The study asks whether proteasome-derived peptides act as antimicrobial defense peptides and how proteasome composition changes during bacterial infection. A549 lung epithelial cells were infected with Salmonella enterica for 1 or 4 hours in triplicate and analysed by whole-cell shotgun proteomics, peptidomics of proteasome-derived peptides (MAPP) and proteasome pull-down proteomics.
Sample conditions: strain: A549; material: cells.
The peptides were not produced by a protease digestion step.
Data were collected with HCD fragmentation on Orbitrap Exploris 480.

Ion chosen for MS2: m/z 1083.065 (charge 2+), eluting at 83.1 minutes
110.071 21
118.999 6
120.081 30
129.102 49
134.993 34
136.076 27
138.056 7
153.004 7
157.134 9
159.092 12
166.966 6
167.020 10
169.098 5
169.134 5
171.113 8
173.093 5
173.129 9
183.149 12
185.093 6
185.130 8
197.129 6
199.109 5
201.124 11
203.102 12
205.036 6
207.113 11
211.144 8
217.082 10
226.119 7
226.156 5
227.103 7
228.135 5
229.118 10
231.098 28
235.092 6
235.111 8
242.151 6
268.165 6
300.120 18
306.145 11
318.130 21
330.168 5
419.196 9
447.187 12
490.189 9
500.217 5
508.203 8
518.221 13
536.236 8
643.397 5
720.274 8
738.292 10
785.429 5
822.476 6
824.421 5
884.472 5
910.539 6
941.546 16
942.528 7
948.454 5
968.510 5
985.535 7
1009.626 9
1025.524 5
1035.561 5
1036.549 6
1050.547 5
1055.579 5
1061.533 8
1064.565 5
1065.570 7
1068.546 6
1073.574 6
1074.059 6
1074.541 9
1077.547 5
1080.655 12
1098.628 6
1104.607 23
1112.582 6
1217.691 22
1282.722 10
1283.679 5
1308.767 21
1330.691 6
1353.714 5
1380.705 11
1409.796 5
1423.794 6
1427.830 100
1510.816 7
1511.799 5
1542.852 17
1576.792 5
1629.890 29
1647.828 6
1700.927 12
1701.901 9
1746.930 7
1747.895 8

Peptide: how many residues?
Peptide length = 20 residues.

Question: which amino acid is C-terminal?
It is threonine (T).

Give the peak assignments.
ion	m/z
y2	235.092
y8	785.429
y9	941.546
y10	1104.607
y11	1217.691
y13	1427.830
y14	1542.852
y15	1629.890
y16	1700.927
b2	231.098
b3	318.130
b5	536.236
b7	738.292
b10	1061.533
b12	1380.705
b14	1576.792
b15	1647.828
b15++	824.421
b16	1746.930
y2-H2O	217.082
y3-H2O	330.168
y13-H2O	1409.796
b3-H2O	300.120
b4-H2O	447.187
b5-H2O	518.221
b7-H2O	720.274
a2	203.102
parent-H2O++	1074.059
parent-NH3++	1074.541
internal AL-CO	157.134
internal PV-CO	169.134
internal VA	171.113
internal PI-CO	183.149
internal AL	185.130
internal PV	197.129
internal LD-CO	201.124
internal PI	211.144
internal LD	229.118
internal AVA	242.151
internal PVA	268.165
internal SFA	306.145
internal PILYR	643.397
F immonium	120.081
Y immonium	136.076

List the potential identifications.
TESFASDPILYRPVAVALDT
Confidence: 99%

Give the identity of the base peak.
For m/z 1427.830, the assignment is y13: the last 13 residues (PILYRPVAVALDT), charge 1+.

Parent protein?
Pyruvate kinase PKM (PKM, P14618, Homo sapiens), residues 95 to 114.

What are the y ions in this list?
y2, y8, y9, y10, y11, y13, y14, y15 and y16.